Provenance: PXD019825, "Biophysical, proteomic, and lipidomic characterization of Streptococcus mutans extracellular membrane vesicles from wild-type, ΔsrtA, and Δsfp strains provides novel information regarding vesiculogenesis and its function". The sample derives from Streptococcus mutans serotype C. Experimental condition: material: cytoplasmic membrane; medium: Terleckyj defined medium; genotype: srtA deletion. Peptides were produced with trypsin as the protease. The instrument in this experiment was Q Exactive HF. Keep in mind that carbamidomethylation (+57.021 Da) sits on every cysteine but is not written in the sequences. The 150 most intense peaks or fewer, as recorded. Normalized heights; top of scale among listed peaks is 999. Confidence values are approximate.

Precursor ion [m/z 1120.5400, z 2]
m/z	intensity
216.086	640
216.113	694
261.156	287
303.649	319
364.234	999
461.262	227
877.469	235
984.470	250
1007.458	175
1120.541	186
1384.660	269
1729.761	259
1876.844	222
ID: ILHFDETGAYTDTSIDTVNK
Certainty: 90%
Calculated mass: 2239.0645 Da; Precursor error: +0.4 ppm; Share of listed intensity explained: 61%; Bonds covered: 7 of 19; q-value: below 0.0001; Source protein: Glucosyltransferase-I (gtfB, P08987); Residues: 190-209; Protein's organism: Streptococcus mutans; Residues whose order the peaks leave open: D5-T7, G8-A9, Y10-D12, T13-V18, N19-K20
Fragment assignments: 261.156: y2; 364.234: b3; 877.469: y8; 984.470: b9; 1007.458: y18^2; 1120.541: precursor^2; 1384.660: y13; 1729.761: y16; 1876.844: y17